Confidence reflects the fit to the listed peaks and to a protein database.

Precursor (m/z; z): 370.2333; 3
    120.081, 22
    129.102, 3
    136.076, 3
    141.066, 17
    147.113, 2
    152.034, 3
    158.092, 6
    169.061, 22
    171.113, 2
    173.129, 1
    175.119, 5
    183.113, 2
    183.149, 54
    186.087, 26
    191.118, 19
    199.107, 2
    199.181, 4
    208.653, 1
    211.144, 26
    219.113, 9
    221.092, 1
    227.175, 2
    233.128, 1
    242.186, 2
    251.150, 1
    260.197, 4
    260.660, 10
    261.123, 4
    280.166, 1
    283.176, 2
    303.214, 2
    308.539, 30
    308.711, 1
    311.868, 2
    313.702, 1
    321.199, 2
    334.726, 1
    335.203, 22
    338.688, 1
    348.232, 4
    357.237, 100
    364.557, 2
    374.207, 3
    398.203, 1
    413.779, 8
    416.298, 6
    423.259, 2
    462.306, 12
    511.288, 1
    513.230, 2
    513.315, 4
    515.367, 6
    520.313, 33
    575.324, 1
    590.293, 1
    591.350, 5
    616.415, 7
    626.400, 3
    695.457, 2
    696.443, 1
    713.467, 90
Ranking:
  ANPIPTVLKR | 0.99
Chemical formula: C50H89N15O13
Monoisotopic mass: 1107.6764 Da
Mass error: +1.5 ppm
Order taken from the database: A1-N2
Assigned peaks:
- 175.119: y1
- 303.214: y2
- 416.298: y3
- 208.653: y3^2
- 515.367: y4
- 616.415: y5
- 308.711: y5^2
- 713.467: y6
- 357.237: y6^2
- 413.779: y7^2
- 462.306: y8^2
- 308.539: y8^3
- 186.087: b2
- 695.457: y6-H2O
- 696.443: y6-NH3
- 348.232: y6-H2O^2
- 169.061: b2-NH3
- 158.092: a2
- 364.557: prec-NH3^3
- 171.113: int(PT-CO)
- 183.149: int(PI-CO)
- 199.107: int(PT)
- 211.144: int(PI)
- 242.186: int(LK)

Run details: The sample: run type: standard. The fragmentation method was HCD. The sample consists of synthetic peptides.